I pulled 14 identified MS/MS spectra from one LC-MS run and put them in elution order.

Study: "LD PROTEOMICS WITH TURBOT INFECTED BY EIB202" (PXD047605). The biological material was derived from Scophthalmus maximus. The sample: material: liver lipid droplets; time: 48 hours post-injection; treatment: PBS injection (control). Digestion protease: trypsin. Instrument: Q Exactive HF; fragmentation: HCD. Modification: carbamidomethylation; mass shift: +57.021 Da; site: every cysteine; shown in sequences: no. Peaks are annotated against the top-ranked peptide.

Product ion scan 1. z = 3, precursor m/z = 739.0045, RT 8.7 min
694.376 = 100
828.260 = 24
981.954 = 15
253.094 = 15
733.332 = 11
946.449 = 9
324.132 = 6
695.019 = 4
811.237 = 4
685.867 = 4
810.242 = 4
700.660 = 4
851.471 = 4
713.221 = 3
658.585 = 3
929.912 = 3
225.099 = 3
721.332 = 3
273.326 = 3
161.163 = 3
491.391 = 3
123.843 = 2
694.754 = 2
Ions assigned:
  851.471 y8
  694.376 y13^2
  946.449 y17^2
  981.954 y18^2
  700.660 y19^3
  253.094 b2
  324.132 b3
  713.221 b6
  828.260 b7
  685.867 y13-NH3^2
  810.242 b7-H2O
  811.237 b7-NH3
  225.099 a2
  733.332 p-NH3^3
Suggested sequence: DHANDCDPPGREPPPANISR (prob. 0.90)
Calculated monoisotopic mass: 2213.9872 Da; Precursor error: +2.0 ppm; Bond coverage: 6 of 19

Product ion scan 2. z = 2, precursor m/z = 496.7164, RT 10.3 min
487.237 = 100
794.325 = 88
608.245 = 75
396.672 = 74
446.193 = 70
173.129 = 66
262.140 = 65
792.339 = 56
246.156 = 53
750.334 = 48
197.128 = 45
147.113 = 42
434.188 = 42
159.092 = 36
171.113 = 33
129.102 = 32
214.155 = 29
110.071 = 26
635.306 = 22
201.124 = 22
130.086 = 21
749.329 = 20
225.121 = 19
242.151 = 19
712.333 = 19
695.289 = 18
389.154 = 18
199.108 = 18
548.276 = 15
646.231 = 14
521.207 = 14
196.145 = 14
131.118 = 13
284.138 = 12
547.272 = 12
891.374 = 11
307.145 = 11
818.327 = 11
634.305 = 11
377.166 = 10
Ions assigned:
  246.156 y2
  521.207 y4
  608.245 y5
  794.325 y6
  891.374 y7
  446.193 y7^2
  199.108 b2
  389.154 y6-NH3^2
  171.113 a2
  646.231 int(PWSCD)
  159.092 imm. W
Suggested sequence: TPWSCDAR (prob. 0.99)
Calculated monoisotopic mass: 991.4182 Da; Precursor error: +0.1 ppm; Bond coverage: 5 of 7

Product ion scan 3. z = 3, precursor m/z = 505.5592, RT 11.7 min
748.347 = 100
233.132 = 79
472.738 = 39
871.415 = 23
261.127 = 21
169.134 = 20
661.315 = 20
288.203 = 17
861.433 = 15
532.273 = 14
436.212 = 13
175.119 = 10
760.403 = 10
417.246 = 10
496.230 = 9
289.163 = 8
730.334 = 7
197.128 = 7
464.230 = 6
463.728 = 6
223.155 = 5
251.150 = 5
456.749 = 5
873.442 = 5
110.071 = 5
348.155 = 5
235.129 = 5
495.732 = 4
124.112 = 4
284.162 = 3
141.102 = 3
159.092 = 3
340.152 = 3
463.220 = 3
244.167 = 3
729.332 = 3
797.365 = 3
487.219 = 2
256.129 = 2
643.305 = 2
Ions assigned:
  175.119 y1
  289.163 y2
  729.332 y6
  110.071 imm. H
  159.092 imm. W
Suggested sequence: EDQWNIDSHTNR (prob. 0.90)
Calculated monoisotopic mass: 1513.6546 Da; Precursor error: +0.8 ppm; Bond coverage: 3 of 11
Probably co-isolated: M(+15.99)LSEDELR (2+, m/z 504.74): b2 261.127, y2 288.203, y3 417.246, y4 532.273, y5 661.315, y6 748.347, y7 861.433

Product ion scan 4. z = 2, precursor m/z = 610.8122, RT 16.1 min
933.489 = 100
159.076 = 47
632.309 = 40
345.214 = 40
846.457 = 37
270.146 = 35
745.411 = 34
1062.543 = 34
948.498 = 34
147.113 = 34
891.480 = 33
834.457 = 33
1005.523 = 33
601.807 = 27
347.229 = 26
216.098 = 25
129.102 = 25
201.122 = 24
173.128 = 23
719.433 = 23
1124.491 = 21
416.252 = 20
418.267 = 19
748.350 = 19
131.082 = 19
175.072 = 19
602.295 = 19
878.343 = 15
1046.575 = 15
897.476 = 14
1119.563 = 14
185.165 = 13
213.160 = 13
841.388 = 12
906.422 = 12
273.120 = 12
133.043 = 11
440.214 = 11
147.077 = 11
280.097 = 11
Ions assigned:
  147.113 y1
  347.229 y3
  418.267 y4
  719.433 y7
  834.457 y8
  891.480 y9
  948.498 y10
  1005.523 y11
  1062.543 y12
  1119.563 y13
  159.076 b2
  216.098 b3
  273.120 b4
  129.102 y1-H2O
  131.082 a2
  601.807 p-H2O^2
  602.295 p-NH3^2
  173.128 int(SL-CO)
  201.122 int(SL)
Suggested sequence: TGGGGGDSTLASLK (prob. 0.99)
Calculated monoisotopic mass: 1219.6044 Da; Precursor error: +4.4 ppm; Bond coverage: 10 of 13
Probably co-isolated: SSISTLSEAPTK (2+, m/z 610.82): b2 175.072, y3 345.214, y4 416.252, y7 745.411, y8 846.457, y9 933.489, y10 1046.575

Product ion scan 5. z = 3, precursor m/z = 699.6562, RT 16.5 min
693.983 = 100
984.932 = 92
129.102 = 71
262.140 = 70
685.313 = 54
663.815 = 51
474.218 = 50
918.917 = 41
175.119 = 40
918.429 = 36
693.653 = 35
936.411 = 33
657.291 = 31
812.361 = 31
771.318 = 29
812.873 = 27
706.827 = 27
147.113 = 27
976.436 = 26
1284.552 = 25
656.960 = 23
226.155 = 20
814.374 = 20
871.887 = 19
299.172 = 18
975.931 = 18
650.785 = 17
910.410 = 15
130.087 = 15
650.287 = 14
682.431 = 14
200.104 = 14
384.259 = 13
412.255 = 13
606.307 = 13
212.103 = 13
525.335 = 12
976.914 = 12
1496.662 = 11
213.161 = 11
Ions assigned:
  147.113 y1
  262.140 y2
  474.218 y4
  685.313 y6
  606.307 y10^2
  663.815 y11^2
  814.374 y13^2
  871.887 y14^2
  936.411 y15^2
  984.932 y16^2
  656.960 y16^3
  226.155 b2
  771.318 b6
  650.287 b10^2
  706.827 b11^2
  812.361 b13^2
  918.429 b15^2
  975.931 b16^2
  129.102 y1-H2O
  130.087 y1-NH3
  976.436 y16-NH3^2
  693.653 p-H2O^3
  693.983 p-NH3^3
  212.103 int(PN)
  650.785 b10^2 13C
  657.291 y16^3 13C
Suggested sequence: KPEDWDDREQIPNPDDK (prob. 0.99)
Calculated monoisotopic mass: 2095.9447 Da; Precursor error: +1.0 ppm; Bond coverage: 11 of 16

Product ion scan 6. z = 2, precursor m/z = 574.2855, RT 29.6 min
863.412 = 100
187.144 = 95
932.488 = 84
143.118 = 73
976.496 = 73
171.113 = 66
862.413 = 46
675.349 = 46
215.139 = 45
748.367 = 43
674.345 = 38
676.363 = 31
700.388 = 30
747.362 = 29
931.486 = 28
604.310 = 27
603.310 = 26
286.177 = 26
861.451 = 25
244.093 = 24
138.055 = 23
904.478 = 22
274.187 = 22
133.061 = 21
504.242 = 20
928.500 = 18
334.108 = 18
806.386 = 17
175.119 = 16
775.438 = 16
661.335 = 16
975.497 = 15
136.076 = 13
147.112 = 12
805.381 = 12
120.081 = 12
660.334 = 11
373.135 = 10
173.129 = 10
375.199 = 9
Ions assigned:
  147.112 y1
  676.363 y5
  775.438 y6
  904.478 y7
  244.093 b2
  373.135 b3
Suggested sequence: DQEVWLETK (prob. 0.90)
Calculated monoisotopic mass: 1146.5557 Da; Precursor error: +0.6 ppm; Bond coverage: 4 of 8
Probably co-isolated: AVLGMAVEAER (2+, m/z 573.30): b2 171.113, y1 175.119, y3 375.199, y4 504.242, y5 603.310, y6 674.345, y8 862.413, y9 975.497

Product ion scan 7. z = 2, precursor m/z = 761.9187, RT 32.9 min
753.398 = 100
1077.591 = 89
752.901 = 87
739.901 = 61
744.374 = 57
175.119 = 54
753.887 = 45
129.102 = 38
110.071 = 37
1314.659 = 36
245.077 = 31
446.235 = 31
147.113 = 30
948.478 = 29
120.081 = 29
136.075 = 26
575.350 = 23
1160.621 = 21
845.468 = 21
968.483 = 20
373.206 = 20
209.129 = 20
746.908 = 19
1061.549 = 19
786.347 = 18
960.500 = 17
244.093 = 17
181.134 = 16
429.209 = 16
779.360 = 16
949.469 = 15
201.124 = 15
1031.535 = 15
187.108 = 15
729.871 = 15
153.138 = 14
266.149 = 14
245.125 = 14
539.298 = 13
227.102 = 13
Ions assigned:
  175.119 y1
  575.350 y5
  1077.591 y9
  539.298 y9^2
  446.235 b4
  948.478 b8
  1061.549 b9
  1160.621 b10
  245.125 y2-NH3
  429.209 b4-NH3
  752.901 p-H2O^2
  753.398 p-NH3^2
  201.124 int(VT)
  136.075 imm. Y
Suggested sequence: STTRPLYELVTSR (prob. 0.90)
Calculated monoisotopic mass: 1521.8151 Da; Precursor error: +5.1 ppm; Bond coverage: 5 of 12

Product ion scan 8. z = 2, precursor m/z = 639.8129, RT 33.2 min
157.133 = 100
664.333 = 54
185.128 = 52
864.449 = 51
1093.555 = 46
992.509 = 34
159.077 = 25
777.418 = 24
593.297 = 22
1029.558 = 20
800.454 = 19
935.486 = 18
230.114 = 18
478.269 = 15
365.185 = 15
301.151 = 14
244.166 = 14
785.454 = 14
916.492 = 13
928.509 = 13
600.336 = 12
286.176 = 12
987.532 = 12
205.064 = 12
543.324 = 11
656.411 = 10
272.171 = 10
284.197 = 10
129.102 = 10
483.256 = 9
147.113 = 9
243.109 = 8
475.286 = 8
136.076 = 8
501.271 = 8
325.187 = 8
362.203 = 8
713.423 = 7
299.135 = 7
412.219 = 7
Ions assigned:
  272.171 y2
  543.324 y5
  656.411 y6
  785.454 y7
  916.492 y8
  987.532 y9
  205.064 b2
  299.135 b4-CH4SO
Suggested sequence: M(+15.99)GSAMELSAIPR (prob. 0.90)
Calculated monoisotopic mass: 1277.6108 Da; Precursor error: +0.4 ppm; Bond coverage: 7 of 11
Probably co-isolated: AITGASLADIM(+15.99)AK (2+, m/z 639.34): y1 147.113, b2 185.128, b3 286.176, y3 365.185, y4 478.269, b6 501.271, y5 593.297, y6 664.333, y7 777.418, y8 864.449, y9 935.486, y10 992.509, y11 1093.555

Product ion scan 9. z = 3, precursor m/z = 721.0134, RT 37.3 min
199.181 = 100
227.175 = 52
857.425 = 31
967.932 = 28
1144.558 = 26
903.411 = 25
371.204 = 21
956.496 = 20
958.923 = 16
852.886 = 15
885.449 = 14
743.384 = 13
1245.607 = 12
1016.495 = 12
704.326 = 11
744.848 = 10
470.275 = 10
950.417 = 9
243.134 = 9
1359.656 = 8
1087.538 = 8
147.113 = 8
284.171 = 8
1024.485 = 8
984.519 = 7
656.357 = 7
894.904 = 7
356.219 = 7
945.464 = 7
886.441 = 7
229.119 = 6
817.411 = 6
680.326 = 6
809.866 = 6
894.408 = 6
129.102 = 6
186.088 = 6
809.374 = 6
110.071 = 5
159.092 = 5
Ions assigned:
  147.113 y1
  284.171 y2
  371.204 y3
  470.275 y4
  656.357 y5
  743.384 y6
  857.425 y7
  956.496 y8
  1087.538 y9
  1144.558 y10
  1245.607 y11
  1359.656 y12
  680.326 y12^2
  744.848 y13^2
  809.374 y14^2
  852.886 y15^2
  903.411 y16^2
  967.932 y17^2
  1024.485 y18^2
  227.175 b2
  356.219 b3
  129.102 y1-H2O
  894.408 y16-H2O^2
  894.904 y16-NH3^2
  958.923 y17-H2O^2
  199.181 a2
  243.134 int(LE)
  110.071 imm. H
  159.092 imm. W
Suggested sequence: LLETSEENTGMVNSWVSHK (prob. 0.99)
Calculated monoisotopic mass: 2160.0157 Da; Precursor error: +1.2 ppm; Bond coverage: 18 of 18

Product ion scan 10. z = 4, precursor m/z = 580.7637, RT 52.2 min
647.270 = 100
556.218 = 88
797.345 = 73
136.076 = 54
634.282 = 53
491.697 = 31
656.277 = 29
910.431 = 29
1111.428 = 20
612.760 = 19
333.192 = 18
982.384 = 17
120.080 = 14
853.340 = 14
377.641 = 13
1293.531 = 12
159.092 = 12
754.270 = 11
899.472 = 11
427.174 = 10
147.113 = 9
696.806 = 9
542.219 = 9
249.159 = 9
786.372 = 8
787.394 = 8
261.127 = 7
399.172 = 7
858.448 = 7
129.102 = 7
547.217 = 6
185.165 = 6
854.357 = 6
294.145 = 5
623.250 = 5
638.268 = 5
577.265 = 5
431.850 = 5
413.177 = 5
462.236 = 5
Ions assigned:
  147.113 y1
  333.192 y2
  462.236 y3
  577.265 y4
  634.282 y5
  797.345 y6
  910.431 y7
  754.270 b6
  377.641 b6^2
  853.340 b7
  427.174 b7^2
  982.384 b8
  491.697 b8^2
  1111.428 b9
  556.218 b9^2
  612.760 b10^2
  656.277 b11^2
  129.102 y1-H2O
  547.217 b9-H2O^2
  1293.531 b11-H2O
  647.270 b11-H2O^2
  696.806 b12-H2O^2
  136.076 imm. Y
  159.092 imm. W
Suggested sequence: DRHDDDVEELSVLYGDEWK (prob. 0.99)
Calculated monoisotopic mass: 2319.0291 Da; Precursor error: -1.5 ppm; Bond coverage: 13 of 18

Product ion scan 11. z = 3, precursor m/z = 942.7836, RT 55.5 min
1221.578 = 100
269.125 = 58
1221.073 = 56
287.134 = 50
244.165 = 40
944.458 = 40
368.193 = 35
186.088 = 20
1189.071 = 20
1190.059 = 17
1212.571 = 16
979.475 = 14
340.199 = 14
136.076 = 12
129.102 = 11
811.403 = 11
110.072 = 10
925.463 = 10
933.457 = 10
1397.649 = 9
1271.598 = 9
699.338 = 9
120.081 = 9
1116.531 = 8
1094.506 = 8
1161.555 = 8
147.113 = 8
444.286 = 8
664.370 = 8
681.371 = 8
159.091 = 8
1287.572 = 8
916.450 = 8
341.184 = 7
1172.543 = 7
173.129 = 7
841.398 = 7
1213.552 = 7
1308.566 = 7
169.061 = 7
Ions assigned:
  147.113 y1
  244.165 y2
  444.286 y4
  664.370 y6
  811.403 y7
  1172.543 y20^2
  1221.073 y21^2
  186.088 b2
  287.134 b3
  129.102 y1-H2O
  1189.071 y21-CH4SO^2
  1212.571 y21-NH3^2
  169.061 b2-NH3
  269.125 b3-H2O
  368.193 b4-H2O
  681.371 int(PLSVFH)
  110.072 imm. H
  120.081 imm. F
  136.076 imm. Y
  1221.578 y21^2 13C
Suggested sequence: ANTVPLSVFHCTTEDTELM(+15.99)GYSIPK (prob. 0.90)
Calculated monoisotopic mass: 2825.3252 Da; Precursor error: +1.3 ppm; Bond coverage: 9 of 24

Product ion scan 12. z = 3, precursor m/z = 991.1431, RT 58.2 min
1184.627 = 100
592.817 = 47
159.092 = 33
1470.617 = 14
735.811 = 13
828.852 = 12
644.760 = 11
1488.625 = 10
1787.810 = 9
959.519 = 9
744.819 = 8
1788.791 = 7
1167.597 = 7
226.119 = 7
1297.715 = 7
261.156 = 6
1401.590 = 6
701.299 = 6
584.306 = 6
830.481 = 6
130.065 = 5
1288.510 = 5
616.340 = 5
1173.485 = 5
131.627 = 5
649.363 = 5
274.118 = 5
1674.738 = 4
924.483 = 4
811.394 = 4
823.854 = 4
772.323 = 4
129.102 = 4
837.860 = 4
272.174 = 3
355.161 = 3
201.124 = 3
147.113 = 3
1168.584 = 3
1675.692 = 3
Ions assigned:
  147.113 y1
  261.156 y2
  616.340 y5
  830.481 y7
  959.519 y8
  1184.627 y10
  592.817 y10^2
  1297.715 y11
  649.363 y11^2
  1173.485 b11
  1288.510 b12
  644.760 b12^2
  1401.590 b13
  701.299 b13^2
  1488.625 b14
  744.819 b14^2
  837.860 b15^2
  1787.810 b16
  129.102 y1-H2O
  1167.597 y10-NH3
  584.306 y10-NH3^2
  1470.617 b14-H2O
  735.811 b14-H2O^2
  828.852 b15-H2O^2
  201.124 a2
  226.119 int(PQ)
  274.118 int(SW)
  355.161 int(PQE)
  159.092 imm. W
Suggested sequence: VEM(+15.99)GTSSHNDVDLSWIPQETLNQINK (prob. 0.90)
Calculated monoisotopic mass: 2970.4029 Da; Precursor error: +1.5 ppm; Bond coverage: 11 of 25

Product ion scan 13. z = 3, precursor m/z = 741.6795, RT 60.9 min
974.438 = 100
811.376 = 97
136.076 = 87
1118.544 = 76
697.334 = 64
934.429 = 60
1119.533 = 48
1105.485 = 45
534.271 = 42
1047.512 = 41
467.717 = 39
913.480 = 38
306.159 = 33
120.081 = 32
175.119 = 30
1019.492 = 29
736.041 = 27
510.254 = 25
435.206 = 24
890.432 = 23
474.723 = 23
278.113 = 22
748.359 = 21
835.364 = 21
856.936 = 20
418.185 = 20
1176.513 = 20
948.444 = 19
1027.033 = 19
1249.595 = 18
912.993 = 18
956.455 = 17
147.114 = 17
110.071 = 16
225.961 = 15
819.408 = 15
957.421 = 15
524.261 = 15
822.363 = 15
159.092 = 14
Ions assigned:
  175.119 y1
  306.159 y2
  435.206 y3
  534.271 y4
  697.334 y5
  811.376 y6
  974.438 y7
  1105.485 y8
  1176.513 y9
  956.455 y16^2
  748.359 b7
  819.408 b8
  934.429 b9
  467.717 b9^2
  1047.512 b10
  524.261 b10^2
  1118.544 b11
  1249.595 b12
  957.421 y7-NH3
  278.113 int(YN)
  110.071 imm. H
  136.076 imm. Y
Suggested sequence: VPDDHAIADLAMYNYVEMR (prob. 0.99)
Calculated monoisotopic mass: 2222.0136 Da; Precursor error: +1.4 ppm; Bond coverage: 13 of 18

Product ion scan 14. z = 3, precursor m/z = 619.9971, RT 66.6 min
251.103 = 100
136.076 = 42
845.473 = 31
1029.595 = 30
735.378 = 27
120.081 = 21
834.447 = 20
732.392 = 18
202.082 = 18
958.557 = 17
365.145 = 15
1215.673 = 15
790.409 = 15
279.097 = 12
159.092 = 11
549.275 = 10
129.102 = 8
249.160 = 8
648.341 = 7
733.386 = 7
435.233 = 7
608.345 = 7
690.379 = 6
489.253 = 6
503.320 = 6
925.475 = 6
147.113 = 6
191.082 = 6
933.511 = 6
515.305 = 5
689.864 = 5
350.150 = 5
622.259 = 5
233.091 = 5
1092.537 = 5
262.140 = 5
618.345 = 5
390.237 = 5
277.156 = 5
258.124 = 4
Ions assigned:
  435.233 y3
  549.275 y4
  648.341 y5
  735.378 y6
  834.447 y7
  933.511 y8
  277.156 b2
  925.475 b8
  249.160 a2
  136.076 imm. Y
Suggested sequence: IYSYIGEVVVSVNPYR (prob. 0.90)
Calculated monoisotopic mass: 1856.9672 Da; Precursor error: +1.2 ppm; Bond coverage: 7 of 15
Probably co-isolated: DYSNYWAIINDLKDK (3+, m/z 619.97): y1 147.113, y2 262.140, b2 279.097, y3 390.237, y4 503.320, y5 618.345, y7 845.473, y8 958.557, y9 1029.595, y10 1215.673